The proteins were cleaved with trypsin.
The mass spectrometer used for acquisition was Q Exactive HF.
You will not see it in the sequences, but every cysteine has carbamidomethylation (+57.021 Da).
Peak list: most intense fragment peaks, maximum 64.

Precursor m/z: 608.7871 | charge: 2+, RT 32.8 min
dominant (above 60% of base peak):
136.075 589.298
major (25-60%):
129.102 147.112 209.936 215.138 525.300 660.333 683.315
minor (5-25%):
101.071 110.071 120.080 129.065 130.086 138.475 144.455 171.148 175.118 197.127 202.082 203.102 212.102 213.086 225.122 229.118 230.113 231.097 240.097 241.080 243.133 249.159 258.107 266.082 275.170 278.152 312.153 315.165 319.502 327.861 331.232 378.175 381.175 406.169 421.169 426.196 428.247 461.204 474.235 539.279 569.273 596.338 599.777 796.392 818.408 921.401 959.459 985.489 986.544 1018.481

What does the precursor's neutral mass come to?
1215.560 Da, i.e. (m/z − 1.00728) × 2.

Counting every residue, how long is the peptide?
10 amino acid residues.

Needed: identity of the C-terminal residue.
K (lysine).

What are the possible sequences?
  QEYINAGYMK (prob. 99%)

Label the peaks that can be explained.
a1 = 101.071, y1-H2O = 129.102, y1-NH3 = 130.086, imm. Y = 136.075, y1 = 147.112, a2 = 230.113, b2-H2O = 240.097, b2-NH3 = 241.080, b2 = 258.107, y2 = 278.152, internal NAGY = 406.169, b3 = 421.169, y5 = 569.273, parent-H2O++ = 599.777, y6 = 683.315, y7 = 796.392, b8-H2O = 921.401, y8 = 959.459